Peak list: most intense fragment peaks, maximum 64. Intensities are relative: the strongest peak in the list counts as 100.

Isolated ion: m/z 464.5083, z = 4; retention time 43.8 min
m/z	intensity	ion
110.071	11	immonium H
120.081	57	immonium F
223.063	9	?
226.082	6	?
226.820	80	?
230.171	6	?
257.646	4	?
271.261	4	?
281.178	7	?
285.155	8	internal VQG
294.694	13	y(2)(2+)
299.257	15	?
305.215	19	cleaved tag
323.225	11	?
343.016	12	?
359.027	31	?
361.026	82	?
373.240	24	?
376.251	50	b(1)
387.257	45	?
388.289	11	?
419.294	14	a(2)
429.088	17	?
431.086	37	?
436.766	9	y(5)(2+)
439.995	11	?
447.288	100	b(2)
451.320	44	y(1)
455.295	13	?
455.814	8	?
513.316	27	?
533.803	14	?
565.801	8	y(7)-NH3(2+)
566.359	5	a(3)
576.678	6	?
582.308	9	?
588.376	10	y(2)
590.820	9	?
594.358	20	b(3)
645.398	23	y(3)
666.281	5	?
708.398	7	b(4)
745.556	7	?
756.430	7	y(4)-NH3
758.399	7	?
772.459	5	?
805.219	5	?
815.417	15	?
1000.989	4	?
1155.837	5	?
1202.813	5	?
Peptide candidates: {"[TMTpro]-AAFNQM[Oxidation]VQGHK[TMTpro]": 0.99}
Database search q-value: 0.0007 | Measured neutral mass: 1854.004 Da

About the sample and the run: Protease: trypsin. Data were collected on Orbitrap Fusion Lumos.